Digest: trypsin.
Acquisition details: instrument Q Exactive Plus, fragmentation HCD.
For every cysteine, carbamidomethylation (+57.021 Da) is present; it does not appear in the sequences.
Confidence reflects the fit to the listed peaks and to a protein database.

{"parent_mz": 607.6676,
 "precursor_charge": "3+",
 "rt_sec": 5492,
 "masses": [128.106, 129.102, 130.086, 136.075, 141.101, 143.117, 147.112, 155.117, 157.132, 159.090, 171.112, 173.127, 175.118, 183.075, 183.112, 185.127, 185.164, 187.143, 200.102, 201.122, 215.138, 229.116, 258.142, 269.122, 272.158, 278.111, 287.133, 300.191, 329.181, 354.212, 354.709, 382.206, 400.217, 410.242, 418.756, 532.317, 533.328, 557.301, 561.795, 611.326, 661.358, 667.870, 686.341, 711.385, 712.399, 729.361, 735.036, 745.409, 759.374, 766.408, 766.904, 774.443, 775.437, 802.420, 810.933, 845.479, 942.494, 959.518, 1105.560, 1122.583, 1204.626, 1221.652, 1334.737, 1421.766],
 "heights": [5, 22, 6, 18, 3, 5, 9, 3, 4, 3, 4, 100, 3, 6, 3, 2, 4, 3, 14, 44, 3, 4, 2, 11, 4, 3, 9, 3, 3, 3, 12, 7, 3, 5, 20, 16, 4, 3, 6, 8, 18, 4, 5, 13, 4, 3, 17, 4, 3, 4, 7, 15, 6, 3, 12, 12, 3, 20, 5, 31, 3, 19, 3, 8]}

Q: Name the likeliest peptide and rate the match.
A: TVAQSIVYNALEGTRAK
Confidence: confident, 99%

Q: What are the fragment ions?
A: 129.102 y1-H2O, 130.086 y1-NH3, 136.075 imm(Y), 143.117 VA-CO internal, 147.112 y1, 157.132 AL-CO internal, 171.112 VA internal, 173.127 a2, 183.112 b2-H2O, 185.127 AL internal, 200.102 AQ internal, 201.122 b2, 269.122 AQS-H2O internal, 272.158 b3, 278.111 YN internal, 287.133 AQS internal, 300.191 SIV internal, 329.181 QSI internal, 382.206 b4-H2O, 400.217 b4, 532.317 y5, 561.795 y10²⁺, 611.326 y11²⁺, 661.358 y6, 667.870 y12²⁺, 711.385 y13²⁺, 766.408 y14-H2O²⁺, 766.904 y14-NH3²⁺, 774.443 y7, 802.420 b15²⁺, 810.933 y15²⁺, 845.479 y8, 942.494 y9-NH3, 959.518 y9, 1105.560 y10-NH3, 1122.583 y10, 1204.626 y11-NH3, 1221.652 y11, 1334.737 y12, 1421.766 y13

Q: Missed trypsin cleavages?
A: Missed cleavage count: 1; located after R15.